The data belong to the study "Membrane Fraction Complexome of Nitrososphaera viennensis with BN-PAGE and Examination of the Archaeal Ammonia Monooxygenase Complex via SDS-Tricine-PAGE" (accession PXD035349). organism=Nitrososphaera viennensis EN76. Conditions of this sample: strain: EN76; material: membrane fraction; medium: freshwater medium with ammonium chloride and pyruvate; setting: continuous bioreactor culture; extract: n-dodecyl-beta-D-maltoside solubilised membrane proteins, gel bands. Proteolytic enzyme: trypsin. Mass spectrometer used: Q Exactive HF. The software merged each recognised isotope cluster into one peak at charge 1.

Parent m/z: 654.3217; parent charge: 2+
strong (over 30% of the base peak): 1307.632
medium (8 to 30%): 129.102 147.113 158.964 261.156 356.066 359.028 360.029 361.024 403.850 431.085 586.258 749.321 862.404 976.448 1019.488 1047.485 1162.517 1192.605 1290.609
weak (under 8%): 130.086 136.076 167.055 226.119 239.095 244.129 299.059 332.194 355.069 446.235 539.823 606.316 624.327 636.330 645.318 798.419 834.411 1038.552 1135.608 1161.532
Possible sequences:
* DRGQEYLNANK, 0.99
Theoretical neutral mass: 1306.6266 Da
Bonds covered: 7 of 10
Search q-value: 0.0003
Peak identities:
129.102,y1-H2O
130.086,y1-NH3
136.076,imm(Y)
147.113,y1
244.129,y2-NH3
261.156,y2
332.194,y3
446.235,y4
586.258,b5
645.318,parent-H2O^2+
749.321,b6
834.411,a7
862.404,b7
976.448,b8
1019.488,y9-NH3
1047.485,b9
1161.532,b10
1192.605,y10
1307.632,parent